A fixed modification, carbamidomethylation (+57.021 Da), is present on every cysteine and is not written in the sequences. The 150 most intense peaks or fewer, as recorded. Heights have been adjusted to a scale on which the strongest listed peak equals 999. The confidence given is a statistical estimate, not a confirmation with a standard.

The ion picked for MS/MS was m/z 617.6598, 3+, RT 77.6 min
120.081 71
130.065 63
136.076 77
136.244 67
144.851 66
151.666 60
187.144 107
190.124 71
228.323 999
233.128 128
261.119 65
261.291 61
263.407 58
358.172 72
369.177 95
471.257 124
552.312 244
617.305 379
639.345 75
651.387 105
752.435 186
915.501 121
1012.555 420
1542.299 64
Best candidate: TGQALPAAEPYTVYTIR - confident, 99%
Molecular formula: C84H131N21O26 | Precursor mass error: +0.1 ppm | From protein: Peptidyl-prolyl cis-trans isomerase SurA (NCTC10529_00212, A0AAX2J157)
Ion assignments:
y(8): 1012.56
y(4): 552.31
y(6): 752.44
b(5): 471.26
y(7): 915.50
y(5): 651.39
int PAAE: 369.18
immonium Y: 136.08
b(7): 639.35
b(4): 358.17

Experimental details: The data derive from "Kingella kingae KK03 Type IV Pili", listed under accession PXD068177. Source organism: Kingella kingae PYKK081. Proteomic identification of proteins in purified type IV pili from wild-type Kingella kingae strain KK03, used to find the minor pilins that make up the pilus. A single pilus preparation was analysed; the rest of the study used genetics, adherence, motility and transformation assays. Pili sheared from plate-grown bacteria, ultracentrifuged and ammonium sulfate precipitated; PreOmics iST in-solution LysC/trypsin digestion; nano UPLC on Orbitrap Exploris 480, data-dependent acquisition; MaxQuant search. Sample conditions: strain: KK03; genotype: wild type; material: purified type IV pili; medium: chocolate agar. The protease here was trypsin. Acquisition was done on Orbitrap Exploris 480.